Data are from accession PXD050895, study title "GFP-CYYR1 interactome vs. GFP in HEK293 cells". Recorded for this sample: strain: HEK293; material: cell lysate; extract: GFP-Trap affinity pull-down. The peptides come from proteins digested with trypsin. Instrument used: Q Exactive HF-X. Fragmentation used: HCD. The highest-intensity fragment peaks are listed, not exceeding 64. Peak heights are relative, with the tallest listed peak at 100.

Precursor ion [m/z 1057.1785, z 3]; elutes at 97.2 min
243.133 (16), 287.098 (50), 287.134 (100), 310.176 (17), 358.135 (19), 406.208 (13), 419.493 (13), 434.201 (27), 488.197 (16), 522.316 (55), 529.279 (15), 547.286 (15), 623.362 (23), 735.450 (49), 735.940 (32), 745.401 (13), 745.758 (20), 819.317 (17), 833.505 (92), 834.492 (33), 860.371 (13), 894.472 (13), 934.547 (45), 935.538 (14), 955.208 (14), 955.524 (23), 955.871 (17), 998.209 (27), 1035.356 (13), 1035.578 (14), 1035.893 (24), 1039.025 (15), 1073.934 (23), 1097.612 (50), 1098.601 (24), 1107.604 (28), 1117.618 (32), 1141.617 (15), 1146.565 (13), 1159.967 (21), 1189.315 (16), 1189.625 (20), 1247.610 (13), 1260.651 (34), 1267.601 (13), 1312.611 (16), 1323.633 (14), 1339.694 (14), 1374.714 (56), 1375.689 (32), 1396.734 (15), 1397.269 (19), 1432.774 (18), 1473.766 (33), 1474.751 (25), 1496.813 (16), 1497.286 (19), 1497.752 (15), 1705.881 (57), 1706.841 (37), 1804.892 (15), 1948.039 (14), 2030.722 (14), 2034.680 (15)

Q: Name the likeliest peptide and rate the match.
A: SQAFLEMASEEAAVTMVNYYTPITPHLR
Conf.: 99%
Next best: none

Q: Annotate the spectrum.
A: 522.316: y4; 623.362: y5; 833.505: y7; 934.547: y8; 1097.612: y9; 1260.651: y10; 1374.714: y11; 1473.766: y12; 1705.881: y14; 1146.565: y20(2+); 1247.610: y22(2+); 287.134: b3; 434.201: b4; 547.286: b5; 894.472: y15-NH3(2+); 529.279: b5-H2O; 406.208: a4

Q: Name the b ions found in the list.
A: b3, b4 and b5.

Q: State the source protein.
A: Polypyrimidine tract-binding protein 3 (PTBP3, O95758), residues 95 to 122.